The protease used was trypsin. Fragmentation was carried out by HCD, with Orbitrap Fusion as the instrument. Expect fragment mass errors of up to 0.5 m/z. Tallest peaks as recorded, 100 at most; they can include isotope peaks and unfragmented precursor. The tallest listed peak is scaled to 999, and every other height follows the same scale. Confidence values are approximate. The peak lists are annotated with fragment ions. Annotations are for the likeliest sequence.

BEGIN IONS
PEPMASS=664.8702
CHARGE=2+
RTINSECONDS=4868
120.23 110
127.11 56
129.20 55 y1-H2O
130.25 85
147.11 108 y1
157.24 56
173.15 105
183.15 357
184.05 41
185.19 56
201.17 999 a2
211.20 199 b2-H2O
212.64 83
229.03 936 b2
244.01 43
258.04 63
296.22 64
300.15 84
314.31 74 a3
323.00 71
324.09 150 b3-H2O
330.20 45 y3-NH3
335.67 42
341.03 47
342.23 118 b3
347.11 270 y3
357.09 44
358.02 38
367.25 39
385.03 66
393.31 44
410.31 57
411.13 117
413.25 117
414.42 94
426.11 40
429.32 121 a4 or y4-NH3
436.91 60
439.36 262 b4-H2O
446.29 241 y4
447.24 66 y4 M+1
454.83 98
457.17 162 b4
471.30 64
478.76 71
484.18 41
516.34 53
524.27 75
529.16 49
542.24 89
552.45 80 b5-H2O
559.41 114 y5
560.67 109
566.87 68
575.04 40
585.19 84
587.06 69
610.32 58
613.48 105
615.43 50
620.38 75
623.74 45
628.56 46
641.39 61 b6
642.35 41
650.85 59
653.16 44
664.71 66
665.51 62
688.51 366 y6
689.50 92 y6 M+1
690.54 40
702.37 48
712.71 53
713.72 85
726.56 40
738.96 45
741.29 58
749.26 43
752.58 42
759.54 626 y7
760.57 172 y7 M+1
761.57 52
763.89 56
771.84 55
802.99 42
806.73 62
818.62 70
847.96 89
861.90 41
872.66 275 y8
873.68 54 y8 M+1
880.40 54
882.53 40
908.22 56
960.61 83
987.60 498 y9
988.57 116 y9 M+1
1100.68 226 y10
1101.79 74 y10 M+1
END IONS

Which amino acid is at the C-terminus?
K, lysine.

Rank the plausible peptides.
EVIDLAEIVAEK
Confidence in the match: high
Other possibilities: none in contention

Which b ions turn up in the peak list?
b2, b3, b4 and b6.

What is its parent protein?
Methenyltetrahydrofolate cyclohydrolase (BK022_03810, A0A1S1P9A3), residues 127 to 138; the same sequence is also encoded elsewhere (other genes: 2).